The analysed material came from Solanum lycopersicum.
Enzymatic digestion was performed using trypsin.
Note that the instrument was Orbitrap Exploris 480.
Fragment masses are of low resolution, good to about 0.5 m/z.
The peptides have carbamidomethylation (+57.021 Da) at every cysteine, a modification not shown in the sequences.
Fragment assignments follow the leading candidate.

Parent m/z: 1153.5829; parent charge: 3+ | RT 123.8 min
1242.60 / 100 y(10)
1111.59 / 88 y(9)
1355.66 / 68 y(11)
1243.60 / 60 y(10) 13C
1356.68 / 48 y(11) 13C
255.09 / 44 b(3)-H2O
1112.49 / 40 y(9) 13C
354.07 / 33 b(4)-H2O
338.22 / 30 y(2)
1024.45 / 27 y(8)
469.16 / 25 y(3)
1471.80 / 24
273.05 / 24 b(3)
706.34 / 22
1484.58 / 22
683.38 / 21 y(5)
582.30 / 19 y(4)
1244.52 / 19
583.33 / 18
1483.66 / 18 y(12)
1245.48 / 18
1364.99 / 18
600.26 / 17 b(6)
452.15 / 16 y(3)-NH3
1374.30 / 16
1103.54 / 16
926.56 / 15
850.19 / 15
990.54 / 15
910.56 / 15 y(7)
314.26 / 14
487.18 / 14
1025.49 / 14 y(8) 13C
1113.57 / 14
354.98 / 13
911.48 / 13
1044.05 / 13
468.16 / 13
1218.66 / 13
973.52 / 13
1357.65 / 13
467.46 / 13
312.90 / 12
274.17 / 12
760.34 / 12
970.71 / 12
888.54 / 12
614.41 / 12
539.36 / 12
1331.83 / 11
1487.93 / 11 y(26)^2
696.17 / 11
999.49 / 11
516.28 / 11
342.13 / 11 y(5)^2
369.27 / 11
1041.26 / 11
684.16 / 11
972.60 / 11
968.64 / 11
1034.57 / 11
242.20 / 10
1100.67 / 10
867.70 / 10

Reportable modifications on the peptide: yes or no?
The answer is no.

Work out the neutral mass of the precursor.
In daltons, 3457.727, from (m/z − 1.00728) × 3.

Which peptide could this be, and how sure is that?
1. NGTVLDLGSFGDKVETTQLQLMSNNLTLMYR (prob. 99%)

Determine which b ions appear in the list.
b3 and b6.

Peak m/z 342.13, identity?
You are looking at y(5)^2 at m/z 342.13, which corresponds to the last 5 residues (TLMYR), charge 2+.

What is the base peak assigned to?
The signal at m/z 1242.60 is annotated y(10): the last 10 residues (MSNNLTLMYR), charge 1+.